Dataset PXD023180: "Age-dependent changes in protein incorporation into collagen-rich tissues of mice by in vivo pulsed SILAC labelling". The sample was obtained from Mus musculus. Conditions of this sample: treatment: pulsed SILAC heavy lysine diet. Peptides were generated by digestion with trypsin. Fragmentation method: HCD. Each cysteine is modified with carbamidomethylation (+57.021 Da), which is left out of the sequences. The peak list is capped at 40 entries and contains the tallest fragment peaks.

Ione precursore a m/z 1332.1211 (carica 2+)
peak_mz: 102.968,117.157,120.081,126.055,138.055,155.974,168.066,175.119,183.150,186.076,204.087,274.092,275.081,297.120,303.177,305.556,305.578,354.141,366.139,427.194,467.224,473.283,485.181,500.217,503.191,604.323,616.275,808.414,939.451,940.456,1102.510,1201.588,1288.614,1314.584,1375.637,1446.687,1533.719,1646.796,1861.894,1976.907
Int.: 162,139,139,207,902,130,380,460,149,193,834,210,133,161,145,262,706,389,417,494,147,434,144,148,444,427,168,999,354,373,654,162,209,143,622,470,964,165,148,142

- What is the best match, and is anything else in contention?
  GMEGGAIADSQISASSVYMGFMGLQR
Confidence in the match: almost certain, 99%

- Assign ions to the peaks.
  120.081 [imm F] | 175.119 [y1+] | 303.177 [y2+] | 473.283 [y4+] | 485.181 [b6-H2O+] | 503.191 [b6+] | 604.323 [y5+] | 616.275 [b7+] | 808.414 [y7+] | 939.451 [y8+] | 940.456 [y8+ iso1] | 1102.510 [y9+] | 1201.588 [y10+] | 1288.614 [y11+] | 1446.687 [y13+] | 1533.719 [y14+] | 1646.796 [y15+] | 1861.894 [y17+] | 1976.907 [y18+]

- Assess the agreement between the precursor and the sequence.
  By calculation the m/z is 1332.1167, which means an error of +3.3 ppm.